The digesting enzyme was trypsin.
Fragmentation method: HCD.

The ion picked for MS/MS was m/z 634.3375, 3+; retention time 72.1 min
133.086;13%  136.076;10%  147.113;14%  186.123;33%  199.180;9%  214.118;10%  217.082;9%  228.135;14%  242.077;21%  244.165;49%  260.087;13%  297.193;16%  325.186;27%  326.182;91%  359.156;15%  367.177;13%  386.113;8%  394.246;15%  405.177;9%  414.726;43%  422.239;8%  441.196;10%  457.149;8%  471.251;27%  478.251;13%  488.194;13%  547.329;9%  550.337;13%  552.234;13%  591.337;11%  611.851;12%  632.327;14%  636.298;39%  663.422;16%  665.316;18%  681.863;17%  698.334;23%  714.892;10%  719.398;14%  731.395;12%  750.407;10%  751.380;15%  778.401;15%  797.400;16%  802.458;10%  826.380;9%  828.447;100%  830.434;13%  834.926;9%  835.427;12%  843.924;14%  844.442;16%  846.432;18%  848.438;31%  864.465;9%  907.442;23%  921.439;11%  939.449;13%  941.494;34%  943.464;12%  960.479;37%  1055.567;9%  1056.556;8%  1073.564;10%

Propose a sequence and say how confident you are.
KNTEYPLNLPVEDIQK, very strong, 99%

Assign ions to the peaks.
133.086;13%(?)  136.076;10%(immonium Y)  147.113;14%(y1)  186.123;33%(?)  199.180;9%(?)  214.118;10%(?)  217.082;9%(?)  228.135;14%(?)  242.077;21%(?)  244.165;49%(?)  260.087;13%(?)  297.193;16%(?)  325.186;27%(internal PLN)  326.182;91%(b3-H2O)  359.156;15%(?)  367.177;13%(b6^2+)  386.113;8%(?)  394.246;15%(?)  405.177;9%(?)  414.726;43%(y7^2+)  422.239;8%(?)  441.196;10%(internal PVED)  457.149;8%(?)  471.251;27%(?)  478.251;13%(?)  488.194;13%(?)  547.329;9%(?)  550.337;13%(?)  552.234;13%(?)  591.337;11%(?)  611.851;12%(?)  632.327;14%(y5)  636.298;39%(b5)  663.422;16%(?)  665.316;18%(?)  681.863;17%(?)  698.334;23%(?)  714.892;10%(y12^2+)  719.398;14%(?)  731.395;12%(y6)  750.407;10%(?)  751.380;15%(?)  778.401;15%(?)  797.400;16%(?)  802.458;10%(?)  826.380;9%(?)  828.447;100%(y7)  830.434;13%(?)  834.926;9%(?)  835.427;12%(?)  843.924;14%(?)  844.442;16%(?)  846.432;18%(b7)  848.438;31%(?)  864.465;9%(?)  907.442;23%(?)  921.439;11%(?)  939.449;13%(?)  941.494;34%(?)  943.464;12%(?)  960.479;37%(b8)  1055.567;9%(y9)  1056.556;8%(?)  1073.564;10%(b9)

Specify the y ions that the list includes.
y1, y5, y6, y7, y9 and y12.

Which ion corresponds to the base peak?
The peak at m/z 828.447 comes from y7, that is, the last 7 residues (PVEDIQK), charge 1+.

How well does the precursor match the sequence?
With a calculated m/z of 634.3387, the error comes to -1.9 ppm.

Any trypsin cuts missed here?
n = 1; after K1.